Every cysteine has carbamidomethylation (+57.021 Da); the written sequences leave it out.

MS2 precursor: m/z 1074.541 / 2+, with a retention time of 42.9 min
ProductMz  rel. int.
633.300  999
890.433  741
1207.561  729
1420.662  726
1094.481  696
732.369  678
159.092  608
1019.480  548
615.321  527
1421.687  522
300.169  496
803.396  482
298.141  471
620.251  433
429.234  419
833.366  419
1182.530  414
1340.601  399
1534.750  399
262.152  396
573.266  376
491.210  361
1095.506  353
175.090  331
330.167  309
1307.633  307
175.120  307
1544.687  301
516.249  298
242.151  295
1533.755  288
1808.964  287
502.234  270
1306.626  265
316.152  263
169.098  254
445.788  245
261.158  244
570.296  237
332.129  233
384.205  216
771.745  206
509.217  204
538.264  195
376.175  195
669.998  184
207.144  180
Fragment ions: immonium W = 159.092, b2-H2O = 169.098, y2 = 261.158, b3-H2O = 298.141, b3 = 316.152, int. SEL = 330.167, y3 = 376.175, b4 = 429.234, y4 = 491.210, int. SELW = 516.249, b5 = 615.321, y5 = 620.251, y7 = 833.366, y9 = 1094.481, y10 = 1207.561, y11 = 1306.626, y11 M+1 = 1307.633, y12 = 1420.662, y13 = 1533.755, y13 M+1 = 1534.750
Proposed peptide: VSELWINVINFNVEDDNK [99%]
Mods: none
Elemental formula: C96H146N24O32
Theoretical neutral mass: 2147.0535 Da
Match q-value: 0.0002
Observed mass: 2147.067 Da
Specificity: one end was not made by the enzyme
Order not fixed by the main ion series: V1-E3, N10-F11, N12-V13, N17-K18

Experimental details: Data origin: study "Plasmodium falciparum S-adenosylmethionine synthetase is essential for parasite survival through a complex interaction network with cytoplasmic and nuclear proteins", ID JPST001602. Sample details: organism: Plasmodium falciparum; strain: NF54; extract: streptavidin pull-down of biotinylated proteins; method: nanoLC-MS/MS Orbitrap Exploris 480 DDA positive mode. Protein cleavage by trypsin. Fragmentation by HCD.